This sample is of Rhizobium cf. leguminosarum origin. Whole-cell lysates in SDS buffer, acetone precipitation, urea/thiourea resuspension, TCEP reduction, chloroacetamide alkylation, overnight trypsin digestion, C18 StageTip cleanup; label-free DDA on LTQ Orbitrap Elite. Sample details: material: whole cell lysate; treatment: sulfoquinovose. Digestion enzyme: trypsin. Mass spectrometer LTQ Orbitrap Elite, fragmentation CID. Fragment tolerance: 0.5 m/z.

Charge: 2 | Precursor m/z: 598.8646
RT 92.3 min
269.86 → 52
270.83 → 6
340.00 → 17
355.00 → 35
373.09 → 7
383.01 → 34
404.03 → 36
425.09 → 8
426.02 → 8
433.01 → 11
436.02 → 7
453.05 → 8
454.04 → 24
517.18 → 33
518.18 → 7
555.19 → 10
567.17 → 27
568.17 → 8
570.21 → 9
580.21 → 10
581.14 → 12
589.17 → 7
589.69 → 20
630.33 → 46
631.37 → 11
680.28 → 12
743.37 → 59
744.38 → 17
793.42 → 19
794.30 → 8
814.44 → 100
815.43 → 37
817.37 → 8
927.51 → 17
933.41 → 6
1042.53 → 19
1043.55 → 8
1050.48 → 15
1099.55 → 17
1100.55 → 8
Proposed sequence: PGDIALLLSAVK [tentative] or PGDIALLISAVK [tentative]
The I/L forms fit the peaks equally well.
Measured neutral mass: 1195.715 Da
Fragment assignments, assuming the first: 269.86 [b3], 355.00 [a4], 383.01 [b4], 404.03 [y4], 436.02 [b5-H2O], 454.04 [b5], 517.18 [y5], 518.18 [y5 M+1], 567.17 [b6], 568.17 [b6 M+1], 589.69 [precursor-H2O(2+)], 630.33 [y6], 631.37 [y6 M+1], 680.28 [b7], 743.37 [y7], 744.38 [y7 M+1], 793.42 [b8], 794.30 [b8 M+1], 814.44 [y8], 815.43 [y8 M+1], 927.51 [y9], 933.41 [b10-H2O], 1042.53 [y10], 1043.55 [y10 M+1], 1050.48 [b11], 1099.55 [y11], 1100.55 [y11 M+1]